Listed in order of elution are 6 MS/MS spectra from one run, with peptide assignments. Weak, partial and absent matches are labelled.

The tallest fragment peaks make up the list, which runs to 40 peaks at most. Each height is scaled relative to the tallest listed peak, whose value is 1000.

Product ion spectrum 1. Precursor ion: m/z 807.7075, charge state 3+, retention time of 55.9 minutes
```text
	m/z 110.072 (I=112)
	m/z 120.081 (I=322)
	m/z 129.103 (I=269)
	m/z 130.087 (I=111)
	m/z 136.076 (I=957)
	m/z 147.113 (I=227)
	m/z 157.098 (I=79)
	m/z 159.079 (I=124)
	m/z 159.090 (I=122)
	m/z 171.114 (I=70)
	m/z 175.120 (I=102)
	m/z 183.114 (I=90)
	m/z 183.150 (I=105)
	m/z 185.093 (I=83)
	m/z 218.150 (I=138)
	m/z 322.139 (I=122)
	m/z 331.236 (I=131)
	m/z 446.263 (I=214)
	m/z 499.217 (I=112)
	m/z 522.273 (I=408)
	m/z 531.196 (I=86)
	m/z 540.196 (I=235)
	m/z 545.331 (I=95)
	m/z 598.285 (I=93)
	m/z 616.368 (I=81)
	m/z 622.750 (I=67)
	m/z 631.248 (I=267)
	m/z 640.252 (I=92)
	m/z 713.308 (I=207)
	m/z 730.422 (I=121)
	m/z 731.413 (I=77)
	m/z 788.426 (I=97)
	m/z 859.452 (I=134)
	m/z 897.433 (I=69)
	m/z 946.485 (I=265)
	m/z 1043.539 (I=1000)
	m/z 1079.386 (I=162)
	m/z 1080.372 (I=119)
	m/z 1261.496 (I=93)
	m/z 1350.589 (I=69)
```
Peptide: TGYTGEDGFEISVPSENAVDLAK + a sodium ion in place of a proton (+21.982 Da) (site open)
Confidence: 90%
Peak labels:
```text
	m/z 110.072 (I=112) [?]
	m/z 120.081 (I=322) [imm(F)]
	m/z 129.103 (I=269) [y(1)-H2O]
	m/z 130.087 (I=111) [y(1)-NH3]
	m/z 136.076 (I=957) [imm(Y)]
	m/z 147.113 (I=227) [y(1)]
	m/z 157.098 (I=79) [int PS-CO]
	m/z 159.079 (I=124) [b(2)]
	m/z 159.090 (I=122) [?]
	m/z 171.114 (I=70) [int AV]
	m/z 175.120 (I=102) [?]
	m/z 183.114 (I=90) [?]
	m/z 183.150 (I=105) [?]
	m/z 185.093 (I=83) [int PS]
	m/z 218.150 (I=138) [y(2)]
	m/z 322.139 (I=122) [b(3)]
	m/z 331.236 (I=131) [y(3)]
	m/z 446.263 (I=214) [y(4)]
	m/z 499.217 (I=112) [int PSENA]
	m/z 522.273 (I=408) [y(10)²⁺]
	m/z 531.196 (I=86) [?]
	m/z 540.196 (I=235) [?]
	m/z 545.331 (I=95) [y(5)]
	m/z 598.285 (I=93) [int PSENAV]
	m/z 616.368 (I=81) [y(6)]
	m/z 622.750 (I=67) [?]
	m/z 631.248 (I=267) [?]
	m/z 640.252 (I=92) [?]
	m/z 713.308 (I=207) [?]
	m/z 730.422 (I=121) [?]
	m/z 731.413 (I=77) [?]
	m/z 788.426 (I=97) [?]
	m/z 859.452 (I=134) [y(8)]
	m/z 897.433 (I=69) [?]
	m/z 946.485 (I=265) [y(9)]
	m/z 1043.539 (I=1000) [y(10)]
	m/z 1079.386 (I=162) [b(10)]
	m/z 1080.372 (I=119) [?]
	m/z 1261.496 (I=93) [b(12)-H2O]
	m/z 1350.589 (I=69) [?]
```

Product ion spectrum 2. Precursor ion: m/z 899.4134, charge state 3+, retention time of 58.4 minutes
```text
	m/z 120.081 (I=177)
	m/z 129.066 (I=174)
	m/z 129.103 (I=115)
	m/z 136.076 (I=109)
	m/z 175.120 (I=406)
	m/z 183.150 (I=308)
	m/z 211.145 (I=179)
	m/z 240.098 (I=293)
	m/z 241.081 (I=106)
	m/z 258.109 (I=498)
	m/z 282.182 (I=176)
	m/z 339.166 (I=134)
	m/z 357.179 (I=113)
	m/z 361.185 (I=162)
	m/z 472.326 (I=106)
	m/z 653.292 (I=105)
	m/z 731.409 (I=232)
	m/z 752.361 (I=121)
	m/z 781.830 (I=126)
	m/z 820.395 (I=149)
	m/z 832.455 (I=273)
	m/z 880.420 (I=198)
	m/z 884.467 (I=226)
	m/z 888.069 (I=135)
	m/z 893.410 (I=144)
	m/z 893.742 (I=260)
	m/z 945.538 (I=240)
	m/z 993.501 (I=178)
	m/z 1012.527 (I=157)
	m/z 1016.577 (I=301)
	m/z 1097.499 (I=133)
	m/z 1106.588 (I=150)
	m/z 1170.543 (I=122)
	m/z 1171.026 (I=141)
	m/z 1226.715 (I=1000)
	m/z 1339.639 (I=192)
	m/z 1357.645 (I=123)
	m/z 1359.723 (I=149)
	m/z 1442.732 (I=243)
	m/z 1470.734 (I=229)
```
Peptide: EQVFSTYSDNQPGVLIQVYEGER plus a potassium ion in place of a proton (+37.956 Da), site not determined
Confidence: 40%
Alternative assignments: something else, probability 60%
Peak labels:
```text
	m/z 120.081 (I=177) [imm(F)]
	m/z 129.066 (I=174) [?]
	m/z 129.103 (I=115) [?]
	m/z 136.076 (I=109) [imm(Y)]
	m/z 175.120 (I=406) [y(1)]
	m/z 183.150 (I=308) [?]
	m/z 211.145 (I=179) [?]
	m/z 240.098 (I=293) [b(2)-H2O]
	m/z 241.081 (I=106) [b(2)-NH3]
	m/z 258.109 (I=498) [b(2)]
	m/z 282.182 (I=176) [?]
	m/z 339.166 (I=134) [b(3)-H2O]
	m/z 357.179 (I=113) [b(3)]
	m/z 361.185 (I=162) [y(3)]
	m/z 472.326 (I=106) [?]
	m/z 653.292 (I=105) [y(5)]
	m/z 731.409 (I=232) [?]
	m/z 752.361 (I=121) [y(6)]
	m/z 781.830 (I=126) [?]
	m/z 820.395 (I=149) [?]
	m/z 832.455 (I=273) [?]
	m/z 880.420 (I=198) [y(7)]
	m/z 884.467 (I=226) [?]
	m/z 888.069 (I=135) [?]
	m/z 893.410 (I=144) [precursor-H2O³⁺]
	m/z 893.742 (I=260) [precursor-NH3³⁺]
	m/z 945.538 (I=240) [?]
	m/z 993.501 (I=178) [y(8)]
	m/z 1012.527 (I=157) [?]
	m/z 1016.577 (I=301) [?]
	m/z 1097.499 (I=133) [?]
	m/z 1106.588 (I=150) [y(9)]
	m/z 1170.543 (I=122) [y(20)²⁺]
	m/z 1171.026 (I=141) [?]
	m/z 1226.715 (I=1000) [?]
	m/z 1339.639 (I=192) [?]
	m/z 1357.645 (I=123) [?]
	m/z 1359.723 (I=149) [y(12)]
	m/z 1442.732 (I=243) [?]
	m/z 1470.734 (I=229) [?]
```

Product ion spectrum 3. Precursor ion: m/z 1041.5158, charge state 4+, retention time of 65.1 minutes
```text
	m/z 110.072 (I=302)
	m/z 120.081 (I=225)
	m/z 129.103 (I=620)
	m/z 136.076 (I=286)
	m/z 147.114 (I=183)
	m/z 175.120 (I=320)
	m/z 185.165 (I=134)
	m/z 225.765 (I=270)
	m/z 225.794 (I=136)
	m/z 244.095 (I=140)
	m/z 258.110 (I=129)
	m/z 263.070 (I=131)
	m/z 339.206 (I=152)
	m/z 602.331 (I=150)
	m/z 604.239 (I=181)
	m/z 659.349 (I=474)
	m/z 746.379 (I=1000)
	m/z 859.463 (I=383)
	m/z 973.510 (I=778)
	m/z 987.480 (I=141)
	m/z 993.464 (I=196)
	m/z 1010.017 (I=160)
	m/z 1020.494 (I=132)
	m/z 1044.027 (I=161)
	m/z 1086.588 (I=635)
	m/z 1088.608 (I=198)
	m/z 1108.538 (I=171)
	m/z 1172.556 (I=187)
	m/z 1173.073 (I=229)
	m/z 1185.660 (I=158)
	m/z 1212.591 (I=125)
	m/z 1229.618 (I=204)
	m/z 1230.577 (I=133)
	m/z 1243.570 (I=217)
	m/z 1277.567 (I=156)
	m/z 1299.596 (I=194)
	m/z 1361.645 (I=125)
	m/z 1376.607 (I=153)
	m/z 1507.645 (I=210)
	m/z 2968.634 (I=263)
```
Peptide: DSYTHPQFVSDVMKPLQIEQLM[Oxidation]DQEVINLSGGELQR selected as M+2
Confidence: 85%
Alternative assignments: something else, probability 15%
Formula: C180H286N48O61S2; Monoisotopic mass: 4160.0194 Da; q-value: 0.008; Stretches of unproven order: D1-H5, P6-D11, K14-Q17, L21-E25, G32-Q35
Peak labels:
```text
	m/z 110.072 (I=302) [imm(H)]
	m/z 120.081 (I=225) [imm(F)]
	m/z 129.103 (I=620) [?]
	m/z 136.076 (I=286) [imm(Y)]
	m/z 147.114 (I=183) [?]
	m/z 175.120 (I=320) [y(1)]
	m/z 185.165 (I=134) [?]
	m/z 225.765 (I=270) [?]
	m/z 225.794 (I=136) [?]
	m/z 244.095 (I=140) [int DQ]
	m/z 258.110 (I=129) [int EQ]
	m/z 263.070 (I=131) [int M[Oxidation]D]
	m/z 339.206 (I=152) [int PLQ]
	m/z 602.331 (I=150) [y(5)]
	m/z 604.239 (I=181) [b(5)]
	m/z 659.349 (I=474) [y(6)]
	m/z 746.379 (I=1000) [y(7)]
	m/z 859.463 (I=383) [y(8)]
	m/z 973.510 (I=778) [y(9)]
	m/z 987.480 (I=141) [b(17)²⁺]
	m/z 993.464 (I=196) [?]
	m/z 1010.017 (I=160) [?]
	m/z 1020.494 (I=132) [?]
	m/z 1044.027 (I=161) [b(18)²⁺]
	m/z 1086.588 (I=635) [y(10)]
	m/z 1088.608 (I=198) [?]
	m/z 1108.538 (I=171) [b(19)²⁺]
	m/z 1172.556 (I=187) [b(20)²⁺]
	m/z 1173.073 (I=229) [?]
	m/z 1185.660 (I=158) [y(11)]
	m/z 1212.591 (I=125) [?]
	m/z 1229.618 (I=204) [?]
	m/z 1230.577 (I=133) [?]
	m/z 1243.570 (I=217) [?]
	m/z 1277.567 (I=156) [b(11)]
	m/z 1299.596 (I=194) [?]
	m/z 1361.645 (I=125) [?]
	m/z 1376.607 (I=153) [b(12)]
	m/z 1507.645 (I=210) [b(13)]
	m/z 2968.634 (I=263) [?]
```

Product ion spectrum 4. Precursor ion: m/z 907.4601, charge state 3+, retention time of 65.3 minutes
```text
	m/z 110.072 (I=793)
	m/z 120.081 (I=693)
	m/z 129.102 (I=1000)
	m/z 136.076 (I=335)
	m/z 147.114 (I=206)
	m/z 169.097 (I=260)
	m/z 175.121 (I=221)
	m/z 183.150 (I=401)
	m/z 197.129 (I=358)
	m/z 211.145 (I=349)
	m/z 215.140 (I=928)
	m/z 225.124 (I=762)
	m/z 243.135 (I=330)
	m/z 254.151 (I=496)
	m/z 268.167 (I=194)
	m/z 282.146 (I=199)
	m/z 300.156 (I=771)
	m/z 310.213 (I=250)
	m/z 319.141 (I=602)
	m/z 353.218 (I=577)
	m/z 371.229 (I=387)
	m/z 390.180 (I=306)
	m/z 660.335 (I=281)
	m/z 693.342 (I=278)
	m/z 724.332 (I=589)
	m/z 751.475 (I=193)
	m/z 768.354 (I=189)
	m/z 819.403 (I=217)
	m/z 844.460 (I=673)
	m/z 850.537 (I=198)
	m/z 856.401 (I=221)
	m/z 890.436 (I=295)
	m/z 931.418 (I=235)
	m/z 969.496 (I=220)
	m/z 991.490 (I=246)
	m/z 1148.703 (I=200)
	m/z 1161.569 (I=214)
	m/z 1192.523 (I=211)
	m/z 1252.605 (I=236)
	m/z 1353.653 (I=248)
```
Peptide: ELGVPIVMHDYLTGGFTANTTLAHY
Confidence: 90%
Formula: C124H186N30O37S; Monoisotopic mass: 2719.3316 Da; Precursor error: +9.9 ppm; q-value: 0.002; Cleavage: one end was not made by the enzyme; Stretches of unproven order: E1-L2, P5-L12, G14-F16, N19-L22, H24-Y25
Peak labels:
```text
	m/z 110.072 (I=793) [imm(H)]
	m/z 120.081 (I=693) [imm(F)]
	m/z 129.102 (I=1000) [?]
	m/z 136.076 (I=335) [imm(Y)]
	m/z 147.114 (I=206) [?]
	m/z 169.097 (I=260) [?]
	m/z 175.121 (I=221) [?]
	m/z 183.150 (I=401) [int PI-CO]
	m/z 197.129 (I=358) [int VP]
	m/z 211.145 (I=349) [int PI]
	m/z 215.140 (I=928) [a(2)]
	m/z 225.124 (I=762) [b(2)-H2O]
	m/z 243.135 (I=330) [b(2)]
	m/z 254.151 (I=496) [int GVP]
	m/z 268.167 (I=194) [?]
	m/z 282.146 (I=199) [b(3)-H2O]
	m/z 300.156 (I=771) [b(3)]
	m/z 310.213 (I=250) [int VPI]
	m/z 319.141 (I=602) [y(2)]
	m/z 353.218 (I=577) [?]
	m/z 371.229 (I=387) [?]
	m/z 390.180 (I=306) [y(3)]
	m/z 660.335 (I=281) [?]
	m/z 693.342 (I=278) [int PIVMHD]
	m/z 724.332 (I=589) [?]
	m/z 751.475 (I=193) [?]
	m/z 768.354 (I=189) [?]
	m/z 819.403 (I=217) [y(7)]
	m/z 844.460 (I=673) [?]
	m/z 850.537 (I=198) [?]
	m/z 856.401 (I=221) [?]
	m/z 890.436 (I=295) [y(8)]
	m/z 931.418 (I=235) [?]
	m/z 969.496 (I=220) [?]
	m/z 991.490 (I=246) [y(9)]
	m/z 1148.703 (I=200) [?]
	m/z 1161.569 (I=214) [y(21)²⁺]
	m/z 1192.523 (I=211) [?]
	m/z 1252.605 (I=236) [y(12)]
	m/z 1353.653 (I=248) [y(13)]
```

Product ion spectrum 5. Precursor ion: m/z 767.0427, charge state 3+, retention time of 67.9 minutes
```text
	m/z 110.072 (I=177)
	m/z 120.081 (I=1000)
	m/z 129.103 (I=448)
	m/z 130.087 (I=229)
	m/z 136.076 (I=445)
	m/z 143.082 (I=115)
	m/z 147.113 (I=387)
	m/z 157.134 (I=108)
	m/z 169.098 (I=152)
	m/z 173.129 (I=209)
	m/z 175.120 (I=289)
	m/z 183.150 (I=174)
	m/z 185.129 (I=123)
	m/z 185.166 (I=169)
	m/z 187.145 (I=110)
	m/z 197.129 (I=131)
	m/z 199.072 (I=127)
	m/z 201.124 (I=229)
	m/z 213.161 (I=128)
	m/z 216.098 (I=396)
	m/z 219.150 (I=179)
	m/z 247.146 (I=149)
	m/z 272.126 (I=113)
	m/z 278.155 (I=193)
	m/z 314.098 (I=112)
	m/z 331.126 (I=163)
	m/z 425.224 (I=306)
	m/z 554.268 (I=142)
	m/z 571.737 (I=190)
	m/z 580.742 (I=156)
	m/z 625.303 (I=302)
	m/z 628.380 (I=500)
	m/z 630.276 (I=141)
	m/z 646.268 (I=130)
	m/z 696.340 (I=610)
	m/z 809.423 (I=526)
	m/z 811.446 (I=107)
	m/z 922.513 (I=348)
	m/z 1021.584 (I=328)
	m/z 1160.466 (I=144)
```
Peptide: SQDSEVGDGTTTVVLLAAEFMK selected as M+1
Confidence: 99%
Formula: C98H160N24O37S; Monoisotopic mass: 2297.1097 Da; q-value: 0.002; Stretches of unproven order: S1-Q2, S4-V6, G7-V13
Peak labels:
```text
	m/z 110.072 (I=177) [?]
	m/z 120.081 (I=1000) [imm(F)]
	m/z 129.103 (I=448) [y(1)-H2O]
	m/z 130.087 (I=229) [y(1)-NH3]
	m/z 136.076 (I=445) [?]
	m/z 143.082 (I=115) [int AA]
	m/z 147.113 (I=387) [y(1)]
	m/z 157.134 (I=108) [int LA-CO]
	m/z 169.098 (I=152) [?]
	m/z 173.129 (I=209) [int TV-CO]
	m/z 175.120 (I=289) [?]
	m/z 183.150 (I=174) [?]
	m/z 185.129 (I=123) [int LA]
	m/z 185.166 (I=169) [int VL-CO]
	m/z 187.145 (I=110) [?]
	m/z 197.129 (I=131) [?]
	m/z 199.072 (I=127) [b(2)-NH3]
	m/z 201.124 (I=229) [int TV]
	m/z 213.161 (I=128) [int VL]
	m/z 216.098 (I=396) [b(2)]
	m/z 219.150 (I=179) [?]
	m/z 247.146 (I=149) [?]
	m/z 272.126 (I=113) [int VGD]
	m/z 278.155 (I=193) [y(2)]
	m/z 314.098 (I=112) [b(3)-NH3]
	m/z 331.126 (I=163) [b(3)]
	m/z 425.224 (I=306) [y(3)]
	m/z 554.268 (I=142) [y(4)]
	m/z 571.737 (I=190) [?]
	m/z 580.742 (I=156) [?]
	m/z 625.303 (I=302) [y(5)]
	m/z 628.380 (I=500) [?]
	m/z 630.276 (I=141) [?]
	m/z 646.268 (I=130) [b(6)]
	m/z 696.340 (I=610) [y(6)]
	m/z 809.423 (I=526) [y(7)]
	m/z 811.446 (I=107) [?]
	m/z 922.513 (I=348) [y(8)]
	m/z 1021.584 (I=328) [y(9)]
	m/z 1160.466 (I=144) [b(12)-H2O]
```

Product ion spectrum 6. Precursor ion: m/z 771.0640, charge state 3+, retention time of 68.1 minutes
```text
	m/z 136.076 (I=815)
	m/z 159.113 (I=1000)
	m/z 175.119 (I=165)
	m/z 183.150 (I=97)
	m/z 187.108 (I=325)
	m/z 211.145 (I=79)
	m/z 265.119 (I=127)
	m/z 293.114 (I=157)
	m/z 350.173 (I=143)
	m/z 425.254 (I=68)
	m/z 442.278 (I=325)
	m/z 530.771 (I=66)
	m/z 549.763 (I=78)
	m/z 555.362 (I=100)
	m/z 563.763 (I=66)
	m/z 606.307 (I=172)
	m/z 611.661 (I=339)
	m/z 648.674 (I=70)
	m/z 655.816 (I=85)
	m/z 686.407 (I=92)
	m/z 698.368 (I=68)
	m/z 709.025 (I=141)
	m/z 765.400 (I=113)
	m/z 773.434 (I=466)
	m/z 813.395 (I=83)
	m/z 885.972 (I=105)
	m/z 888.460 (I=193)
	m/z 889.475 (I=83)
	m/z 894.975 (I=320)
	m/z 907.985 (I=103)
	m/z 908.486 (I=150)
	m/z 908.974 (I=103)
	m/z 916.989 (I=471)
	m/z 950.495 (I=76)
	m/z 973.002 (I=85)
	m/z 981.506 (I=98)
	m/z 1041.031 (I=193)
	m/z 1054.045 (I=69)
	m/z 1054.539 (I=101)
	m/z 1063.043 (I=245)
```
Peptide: SVYEP[Oxidation]LQTGLIAIDSMIPIGR, carrying a sodium ion in place of a proton (+21.982 Da) at an undetermined site
Confidence: 30%
Alternative assignments: something else, probability 70%
Peak labels:
```text
	m/z 136.076 (I=815) [imm(Y)]
	m/z 159.113 (I=1000) [a(2)]
	m/z 175.119 (I=165) [y(1)]
	m/z 183.150 (I=97) [int IP-CO]
	m/z 187.108 (I=325) [b(2)]
	m/z 211.145 (I=79) [int IP]
	m/z 265.119 (I=127) [int YE-CO]
	m/z 293.114 (I=157) [int YE]
	m/z 350.173 (I=143) [b(3)]
	m/z 425.254 (I=68) [y(4)-NH3]
	m/z 442.278 (I=325) [y(4)]
	m/z 530.771 (I=66) [?]
	m/z 549.763 (I=78) [?]
	m/z 555.362 (I=100) [y(5)]
	m/z 563.763 (I=66) [?]
	m/z 606.307 (I=172) [?]
	m/z 611.661 (I=339) [?]
	m/z 648.674 (I=70) [?]
	m/z 655.816 (I=85) [?]
	m/z 686.407 (I=92) [y(6)]
	m/z 698.368 (I=68) [?]
	m/z 709.025 (I=141) [?]
	m/z 765.400 (I=113) [precursor-NH3³⁺]
	m/z 773.434 (I=466) [y(7)]
	m/z 813.395 (I=83) [?]
	m/z 885.972 (I=105) [?]
	m/z 888.460 (I=193) [?]
	m/z 889.475 (I=83) [?]
	m/z 894.975 (I=320) [?]
	m/z 907.985 (I=103) [y(17)-H2O²⁺]
	m/z 908.486 (I=150) [y(17)-NH3²⁺]
	m/z 908.974 (I=103) [?]
	m/z 916.989 (I=471) [y(17)²⁺]
	m/z 950.495 (I=76) [?]
	m/z 973.002 (I=85) [y(18)-NH3²⁺]
	m/z 981.506 (I=98) [y(18)²⁺]
	m/z 1041.031 (I=193) [?]
	m/z 1054.045 (I=69) [y(19)-H2O²⁺]
	m/z 1054.539 (I=101) [y(19)-NH3²⁺]
	m/z 1063.043 (I=245) [y(19)²⁺]
```

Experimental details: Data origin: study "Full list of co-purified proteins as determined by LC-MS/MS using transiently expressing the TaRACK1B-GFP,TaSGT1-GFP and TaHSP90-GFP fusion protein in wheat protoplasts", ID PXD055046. organism=Triticum aestivum. GFP-tagged wheat proteins TaRACK1B, TaSGT1 and TaHSP90 were transiently expressed in wheat protoplasts and immunoprecipitated to identify their co-purifying interacting proteins by LC-MS/MS. Each run holds the pull-down of one bait protein. Proteins were proteolysed with trypsin. Precursors were fragmented using HCD.